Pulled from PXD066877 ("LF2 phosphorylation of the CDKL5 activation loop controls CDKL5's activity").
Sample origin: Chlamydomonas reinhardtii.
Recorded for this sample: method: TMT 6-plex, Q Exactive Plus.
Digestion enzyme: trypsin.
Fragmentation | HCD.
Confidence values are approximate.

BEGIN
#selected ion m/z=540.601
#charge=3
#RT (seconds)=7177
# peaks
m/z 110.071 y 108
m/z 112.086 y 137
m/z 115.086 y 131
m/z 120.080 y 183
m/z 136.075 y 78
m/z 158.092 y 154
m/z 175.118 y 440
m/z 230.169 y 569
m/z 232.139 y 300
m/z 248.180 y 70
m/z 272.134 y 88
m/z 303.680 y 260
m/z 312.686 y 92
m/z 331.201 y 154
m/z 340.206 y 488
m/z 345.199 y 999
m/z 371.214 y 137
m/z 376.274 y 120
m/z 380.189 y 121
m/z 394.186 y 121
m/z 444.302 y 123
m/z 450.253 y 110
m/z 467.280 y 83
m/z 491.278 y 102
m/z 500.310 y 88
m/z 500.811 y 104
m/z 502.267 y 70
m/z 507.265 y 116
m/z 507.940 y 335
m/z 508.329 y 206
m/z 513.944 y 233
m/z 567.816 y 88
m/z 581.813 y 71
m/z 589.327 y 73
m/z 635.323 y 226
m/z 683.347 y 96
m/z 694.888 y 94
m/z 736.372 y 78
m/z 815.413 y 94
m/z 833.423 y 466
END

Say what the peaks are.
imm. R-NH3 = 112.086, imm. F = 120.080, imm. Y = 136.075, y1-NH3 = 158.092, y1 = 175.118, tag ion = 230.169, y2-NH3 = 272.134, b3 2+ = 303.680, b4-H3PO4 2+ = 345.199, b4 2+ = 394.186, b2 = 450.253, y4 = 507.265, precursor-H3PO4 3+ = 507.940, b9-H3PO4 2+ = 581.813, b3-NH3 = 589.327, y6 = 635.323, y7 = 736.372, y8-H2O = 815.413, y8 = 833.423

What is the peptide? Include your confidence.
- (+229.16)-YGRT(+79.97)PTGAFANR [0.99]

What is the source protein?
Uncharacterized protein (CHLRE_08g372350v5, A8JEU9), residues 238 to 249.

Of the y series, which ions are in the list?
y1, y4, y6, y7 and y8.

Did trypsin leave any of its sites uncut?
Missed sites: 1, after R3.